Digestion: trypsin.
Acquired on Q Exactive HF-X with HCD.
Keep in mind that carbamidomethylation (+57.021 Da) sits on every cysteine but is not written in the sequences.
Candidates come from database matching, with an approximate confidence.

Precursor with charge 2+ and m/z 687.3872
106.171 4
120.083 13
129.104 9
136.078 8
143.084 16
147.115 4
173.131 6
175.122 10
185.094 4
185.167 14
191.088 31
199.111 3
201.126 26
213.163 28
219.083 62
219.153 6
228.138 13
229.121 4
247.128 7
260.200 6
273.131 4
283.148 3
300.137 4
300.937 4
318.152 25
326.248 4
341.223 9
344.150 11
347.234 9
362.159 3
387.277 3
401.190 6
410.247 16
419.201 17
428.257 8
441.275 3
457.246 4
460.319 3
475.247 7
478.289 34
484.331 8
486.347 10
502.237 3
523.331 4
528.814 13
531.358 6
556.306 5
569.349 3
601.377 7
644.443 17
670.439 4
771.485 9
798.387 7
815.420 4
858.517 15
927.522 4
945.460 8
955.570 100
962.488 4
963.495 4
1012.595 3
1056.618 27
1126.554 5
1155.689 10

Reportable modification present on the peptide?
None.

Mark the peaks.
175.122 -> y1, 387.277 -> y3, 486.347 -> y4, 601.377 -> y5, 771.485 -> y7, 858.517 -> y8, 955.570 -> y9, 478.289 -> y9++, 1056.618 -> y10, 528.814 -> y10++, 1155.689 -> y11, 219.083 -> b2, 318.152 -> b3, 419.201 -> b4, 401.190 -> b4-H2O, 191.088 -> a2, 173.131 -> int. VT-CO, 185.094 -> int. PS, 185.167 -> int. VL-CO, 199.111 -> int. TP, 201.126 -> int. VT, 213.163 -> int. VL, 229.121 -> int. ID, 441.275 -> int. IDVL

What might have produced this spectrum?
SMVTPSGIDVLVR
Probability correct: 99%
Next best: none found

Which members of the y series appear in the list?
y1, y3, y4, y5, y7, y8, y9, y10 and y11.

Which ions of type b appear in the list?
b2, b3 and b4.

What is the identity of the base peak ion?
That's y9 at m/z 955.570, in other words the last 9 residues (PSGIDVLVR), charge 1+.

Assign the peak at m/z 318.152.
m/z 318.152 is assigned as b3, that is, the first 3 residues (SMV), charge 1+.